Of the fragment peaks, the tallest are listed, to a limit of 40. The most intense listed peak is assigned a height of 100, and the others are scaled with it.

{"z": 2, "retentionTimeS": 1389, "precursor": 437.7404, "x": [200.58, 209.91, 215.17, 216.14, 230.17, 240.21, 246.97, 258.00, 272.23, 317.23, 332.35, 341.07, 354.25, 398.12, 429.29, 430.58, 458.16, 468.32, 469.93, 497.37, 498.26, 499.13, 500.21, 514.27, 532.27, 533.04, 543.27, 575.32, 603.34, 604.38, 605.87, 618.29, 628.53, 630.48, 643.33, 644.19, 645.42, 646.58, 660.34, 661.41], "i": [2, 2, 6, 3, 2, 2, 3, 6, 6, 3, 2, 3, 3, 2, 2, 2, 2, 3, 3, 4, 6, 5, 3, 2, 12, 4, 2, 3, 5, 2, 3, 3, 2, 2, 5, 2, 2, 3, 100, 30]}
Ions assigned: b2 (215.17), b3 (272.23), y6-H2O (514.27), y6 (532.27), y7 (603.34), y7 iso1 (604.38), y8-NH3 (643.33), y8-NH3 iso1 (644.19), y8 (660.34), y8 iso1 (661.41)
Likeliest peptide: TIGAGSGGVR
Probability correct: 70%
Not ruled out: other (30%)
Observed mass: 873.466 Da

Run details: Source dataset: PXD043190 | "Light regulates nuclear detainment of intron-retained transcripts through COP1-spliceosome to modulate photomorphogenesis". Organism(s): Arabidopsis thaliana. Experimental condition: genotype: DCS5 overexpression (YFP tag); treatment: immunoprecipitation bait DCS5 (YFP tag). Proteolytic enzyme: trypsin. Tandem mass spectra were obtained on Orbitrap Fusion by means of HCD fragmentation. Fragment masses are of low resolution, good to about 0.5 m/z.